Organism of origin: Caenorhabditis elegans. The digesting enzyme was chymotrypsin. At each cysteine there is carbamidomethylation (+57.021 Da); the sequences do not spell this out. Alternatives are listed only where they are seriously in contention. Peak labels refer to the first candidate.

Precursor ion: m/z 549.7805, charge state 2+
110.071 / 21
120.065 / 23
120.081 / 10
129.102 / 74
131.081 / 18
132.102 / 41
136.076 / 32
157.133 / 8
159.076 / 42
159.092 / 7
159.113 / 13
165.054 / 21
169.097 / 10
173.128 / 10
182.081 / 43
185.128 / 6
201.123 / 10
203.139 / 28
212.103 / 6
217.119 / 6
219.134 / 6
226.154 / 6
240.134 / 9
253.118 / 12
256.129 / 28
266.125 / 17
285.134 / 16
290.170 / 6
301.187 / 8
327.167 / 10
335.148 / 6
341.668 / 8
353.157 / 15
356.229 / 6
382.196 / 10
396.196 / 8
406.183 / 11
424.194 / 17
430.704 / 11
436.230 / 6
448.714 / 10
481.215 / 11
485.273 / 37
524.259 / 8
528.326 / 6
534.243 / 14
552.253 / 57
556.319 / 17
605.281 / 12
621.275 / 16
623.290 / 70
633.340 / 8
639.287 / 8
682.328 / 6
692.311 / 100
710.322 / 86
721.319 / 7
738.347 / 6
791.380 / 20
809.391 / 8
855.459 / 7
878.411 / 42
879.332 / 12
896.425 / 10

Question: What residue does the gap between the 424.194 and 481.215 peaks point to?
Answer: The gap amounts to 57.021; the matching residue is glycine (G) at residue mass 57.021.

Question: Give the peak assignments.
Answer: 132.102 = y1, 203.139 = y2, 290.170 = y3, 266.125 = b3, 353.157 = b4, 424.194 = b5, 481.215 = b6, 552.253 = b7, 623.290 = b8, 710.322 = b9, 809.391 = b10, 896.425 = b11, 448.714 = b11²⁺, 185.128 = y2-H2O, 335.148 = b4-H2O, 406.183 = b5-H2O, 534.243 = b7-H2O, 605.281 = b8-H2O, 692.311 = b9-H2O, 791.380 = b10-H2O, 396.196 = b10-H2O²⁺, 878.411 = b11-H2O, 524.259 = a7, 682.328 = a9, 131.081 = SA-CO internal, 159.076 = SA internal, 110.071 = Imm-H

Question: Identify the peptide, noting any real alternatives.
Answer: AGHSAGAASVSAL
Probability correct: 99%

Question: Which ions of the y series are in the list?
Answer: y1, y2 and y3.

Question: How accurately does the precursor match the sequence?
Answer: Calc. m/z 549.7805, error -0.1 ppm.

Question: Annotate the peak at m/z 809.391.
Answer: The peak at m/z 809.391 belongs to b10, i.e. the first 10 residues (AGHSAGAASV), charge 1+.

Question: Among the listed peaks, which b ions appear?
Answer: b3, b4, b5, b6, b7, b8, b9, b10 and b11.